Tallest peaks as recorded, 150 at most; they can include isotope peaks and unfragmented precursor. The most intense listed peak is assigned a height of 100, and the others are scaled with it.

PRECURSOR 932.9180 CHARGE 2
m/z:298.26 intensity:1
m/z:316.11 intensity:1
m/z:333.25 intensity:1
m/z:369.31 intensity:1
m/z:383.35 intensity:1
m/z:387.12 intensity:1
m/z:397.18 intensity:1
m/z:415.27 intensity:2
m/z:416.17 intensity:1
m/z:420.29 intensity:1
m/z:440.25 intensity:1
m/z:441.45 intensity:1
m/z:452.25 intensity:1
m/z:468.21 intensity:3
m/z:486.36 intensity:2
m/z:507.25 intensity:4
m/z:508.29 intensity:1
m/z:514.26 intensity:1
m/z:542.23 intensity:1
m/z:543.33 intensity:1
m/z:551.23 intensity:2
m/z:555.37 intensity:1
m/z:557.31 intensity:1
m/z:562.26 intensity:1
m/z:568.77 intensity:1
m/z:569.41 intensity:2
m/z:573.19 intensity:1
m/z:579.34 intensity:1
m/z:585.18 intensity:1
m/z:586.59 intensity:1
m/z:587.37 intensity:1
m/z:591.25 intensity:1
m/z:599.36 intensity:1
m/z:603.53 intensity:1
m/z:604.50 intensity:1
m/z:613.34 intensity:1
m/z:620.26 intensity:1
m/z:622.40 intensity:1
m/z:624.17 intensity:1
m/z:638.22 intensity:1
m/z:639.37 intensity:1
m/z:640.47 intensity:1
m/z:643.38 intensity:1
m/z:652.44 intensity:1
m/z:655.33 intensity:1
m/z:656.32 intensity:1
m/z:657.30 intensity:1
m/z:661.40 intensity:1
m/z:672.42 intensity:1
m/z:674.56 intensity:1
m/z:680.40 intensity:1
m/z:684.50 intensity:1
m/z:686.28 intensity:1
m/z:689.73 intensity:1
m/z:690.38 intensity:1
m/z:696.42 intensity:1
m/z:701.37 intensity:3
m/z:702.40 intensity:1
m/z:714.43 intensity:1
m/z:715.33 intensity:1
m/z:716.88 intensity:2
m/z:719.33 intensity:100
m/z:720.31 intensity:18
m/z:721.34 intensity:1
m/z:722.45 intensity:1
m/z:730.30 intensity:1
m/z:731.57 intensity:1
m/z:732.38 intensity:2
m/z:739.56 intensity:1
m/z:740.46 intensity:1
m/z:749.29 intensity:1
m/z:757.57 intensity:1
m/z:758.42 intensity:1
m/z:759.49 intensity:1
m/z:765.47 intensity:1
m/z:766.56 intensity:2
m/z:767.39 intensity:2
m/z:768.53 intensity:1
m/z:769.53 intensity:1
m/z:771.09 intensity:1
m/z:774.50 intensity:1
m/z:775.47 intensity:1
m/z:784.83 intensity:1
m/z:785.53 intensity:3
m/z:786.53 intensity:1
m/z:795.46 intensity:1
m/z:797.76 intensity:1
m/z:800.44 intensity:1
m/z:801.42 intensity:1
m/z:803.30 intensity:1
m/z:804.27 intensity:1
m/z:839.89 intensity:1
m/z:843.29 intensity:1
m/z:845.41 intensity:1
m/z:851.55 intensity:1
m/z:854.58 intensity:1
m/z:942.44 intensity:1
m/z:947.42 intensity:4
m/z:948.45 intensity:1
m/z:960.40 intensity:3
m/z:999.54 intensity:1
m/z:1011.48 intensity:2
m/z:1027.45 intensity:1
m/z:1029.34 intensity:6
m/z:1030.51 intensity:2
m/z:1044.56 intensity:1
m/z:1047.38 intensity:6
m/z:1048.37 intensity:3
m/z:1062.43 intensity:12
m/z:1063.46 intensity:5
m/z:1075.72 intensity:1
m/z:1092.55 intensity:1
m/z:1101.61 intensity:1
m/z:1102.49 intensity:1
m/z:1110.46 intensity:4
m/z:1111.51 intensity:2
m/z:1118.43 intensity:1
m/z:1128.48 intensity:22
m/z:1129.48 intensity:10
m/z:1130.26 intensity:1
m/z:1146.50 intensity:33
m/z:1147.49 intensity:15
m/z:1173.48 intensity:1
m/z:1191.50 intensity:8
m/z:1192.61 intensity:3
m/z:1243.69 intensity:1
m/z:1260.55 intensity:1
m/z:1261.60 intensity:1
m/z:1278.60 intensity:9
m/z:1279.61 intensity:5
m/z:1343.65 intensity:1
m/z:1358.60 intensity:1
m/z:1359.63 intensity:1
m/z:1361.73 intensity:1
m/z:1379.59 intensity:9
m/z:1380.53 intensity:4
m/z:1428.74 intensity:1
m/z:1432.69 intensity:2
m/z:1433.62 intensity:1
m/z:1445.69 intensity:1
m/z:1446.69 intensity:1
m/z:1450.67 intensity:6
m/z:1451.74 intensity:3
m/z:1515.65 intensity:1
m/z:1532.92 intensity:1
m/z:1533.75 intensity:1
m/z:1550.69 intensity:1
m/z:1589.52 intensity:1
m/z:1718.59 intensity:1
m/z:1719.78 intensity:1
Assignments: y5 (507.25), y7 (719.33), y9 (947.42), y10 (1062.43), y11 (1191.50), y12 (1278.60), y13 (1379.59), y14 (1450.67), b5 (486.36), b10 (1047.38), b11 (1146.50), y7-H2O (701.37), y14-H2O (1432.69), y15-H2O^2+ (766.56), b5-H2O (468.21), b8-H2O (785.53), b10-H2O (1029.34), b11-H2O (1128.48), y5 M+1 (508.29), y7-H2O M+1 (702.40), y7 M+1 (720.31), b8-H2O M+1 (786.53), y9 M+1 (948.45), b10-H2O M+1 (1030.51), b10 M+1 (1048.37), y10 M+1 (1063.46), b11-H2O M+1 (1129.48), b11 M+1 (1147.49), y11 M+1 (1192.61), y12 M+1 (1279.61), y13 M+1 (1380.53), y14 M+1 (1451.74)
Matches:
* SVEVATSEDEVPDSSGEK | firm
Molecular formula: C75H121N19O36
Calculated monoisotopic mass: 1863.8222 Da
Precursor error: -0.4 ppm
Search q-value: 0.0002
From protein: Soluble lytic murein transglycosylase (Bd2711, Q6MJQ8)
Location: 502-519
Organism: Bdellovibrio bacteriovorus
Neutral mass: 1863.821 Da

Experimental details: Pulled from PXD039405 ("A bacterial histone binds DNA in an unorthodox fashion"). Whole cell extracts or sucrose-gradient fractions digested with LysC/trypsin (iST PreOmics kit); nano-LC C18 with DMSO/formic acid gradients; data-dependent positive mode on Q Exactive (HCD) or LTQ Orbitrap Velos (CID); MaxQuant label-free quantification. Sample details: organism: Bdellovibrio bacteriovorus; material: cells; extract: sucrose gradient top fraction (soluble cytosolic proteins); method: LTQ Orbitrap Velos, CID, 120 min stepped gradient. Proteins were proteolysed with trypsin. Fragmentation method: CID. The fragment scans are low resolution (about ±0.5 m/z).